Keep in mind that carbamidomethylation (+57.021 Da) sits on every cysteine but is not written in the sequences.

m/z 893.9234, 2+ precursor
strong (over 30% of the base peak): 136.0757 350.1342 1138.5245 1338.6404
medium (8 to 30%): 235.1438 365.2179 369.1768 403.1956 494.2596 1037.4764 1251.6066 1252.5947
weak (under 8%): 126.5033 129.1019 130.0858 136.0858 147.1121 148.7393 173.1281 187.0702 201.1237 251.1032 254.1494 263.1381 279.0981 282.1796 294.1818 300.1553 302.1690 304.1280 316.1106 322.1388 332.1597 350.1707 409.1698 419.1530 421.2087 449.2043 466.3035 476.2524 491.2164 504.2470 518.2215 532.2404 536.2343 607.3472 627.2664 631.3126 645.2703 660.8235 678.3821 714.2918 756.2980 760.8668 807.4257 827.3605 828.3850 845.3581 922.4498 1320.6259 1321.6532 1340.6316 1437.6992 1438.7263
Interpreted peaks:
147.1121,y1 +K
294.1818,y2 +F
365.2179,y3 +A
494.2596,y4 +E
607.3472,y5 +L
678.3821,y6 +A
807.4257,y7 +E
922.4498,y8 +D
1037.4764,y9 +D
1138.5245,y10 +T
1251.6066,y11 +I
1338.6404,y12 +S
1437.6992,y13 +V
187.0702,b2 +AD
350.1342,b3 +Y
449.2043,b4 +V
536.2343,b5 +S
129.1019,y1-H2O
130.0858,y1-NH3
476.2524,y4-H2O
1320.6259,y12-H2O
660.8235,y12-H2O²⁺
518.2215,b5-H2O
631.3126,b6-H2O
322.1388,a3
421.2087,a4
173.1281,int. SI-CO
201.1237,int. SI
235.1438,int. YV-CO
251.1032,int. DY-CO
263.1381,int. YV
279.0981,int. DY
302.1690,int. SIT
316.1106,int. DEA
332.1597,int. YVS-H2O
350.1707,int. YVS
136.0757,Imm-Y
Peptide: ADYVSITDDEALEAFK
Est. probability: 0.99
Modifications: none; Formula: C79H119N17O30; Precursor error: +0.8 ppm; Matched intensity: 85%; Bond coverage: 14 of 15; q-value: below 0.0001; Protein match: Tryptophan synthase beta chain (trpB, Q8X7B6); Location: 322-337; Protein's organism: Escherichia coli; Observed mass: 1785.832 Da

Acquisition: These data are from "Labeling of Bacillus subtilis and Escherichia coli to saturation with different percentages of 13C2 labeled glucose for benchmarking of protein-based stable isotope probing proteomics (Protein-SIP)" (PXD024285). Species in the dataset: Escherichia coli and Bacillus subtilis subsp. subtilis 6051-HGW. The sample: strain: K12; material: cells; medium: M9 minimal medium with glucose; treatment: glucose-2-13C labeling; dose: 0% 13C2 glucose (natural abundance). Digestion protease: trypsin. Run on Q Exactive Plus, fragmented with HCD.